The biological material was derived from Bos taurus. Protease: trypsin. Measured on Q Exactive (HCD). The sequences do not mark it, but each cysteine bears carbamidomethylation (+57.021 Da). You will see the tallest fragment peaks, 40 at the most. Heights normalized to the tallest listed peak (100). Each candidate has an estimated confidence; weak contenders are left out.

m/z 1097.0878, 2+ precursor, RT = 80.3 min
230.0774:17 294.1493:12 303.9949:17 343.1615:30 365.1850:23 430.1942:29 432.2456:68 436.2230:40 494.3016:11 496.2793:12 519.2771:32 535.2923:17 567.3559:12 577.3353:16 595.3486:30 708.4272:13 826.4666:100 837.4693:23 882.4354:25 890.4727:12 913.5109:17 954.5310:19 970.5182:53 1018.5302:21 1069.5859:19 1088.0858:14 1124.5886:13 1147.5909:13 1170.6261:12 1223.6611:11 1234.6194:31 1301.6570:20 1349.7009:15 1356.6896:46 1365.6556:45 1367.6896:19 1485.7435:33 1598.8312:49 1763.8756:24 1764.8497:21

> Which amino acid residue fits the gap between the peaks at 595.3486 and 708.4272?
The two peaks differ by 113.0786; this matches leucine or isoleucine (L/I), residue mass 113.0841.

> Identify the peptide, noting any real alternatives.
TPSPLVLEGTEVGSPPLSPSTK
Conf.: 0.99
Also possible: n/a

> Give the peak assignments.
826.4666,y8
432.2456,y4
970.5182,y10
1598.8312,y16
1356.6896,y14
1485.7435,y15
519.2771,y5
595.3486,b6
365.1850,b4-H2O
837.4693,b8
1069.5859,y11
1367.6896,b14
954.5310,y19++
913.5109,y9
535.2923,y11++
577.3353,b6-H2O
1349.7009,b14-H2O
1088.0858,precursor-H2O++
708.4272,b7
1124.5886,b11
496.2793,b5
1223.6611,b12
Another precursor seems to contribute: NDLSPTTVMSEGAQNIVAAM[Oxidation]K (2+), giving b2 230.0774, y2 294.1493, b3 343.1615, b4 430.1942, y4 436.2230, y8 890.4727, y10 1018.5302, y13 1365.6556, y17 1763.8756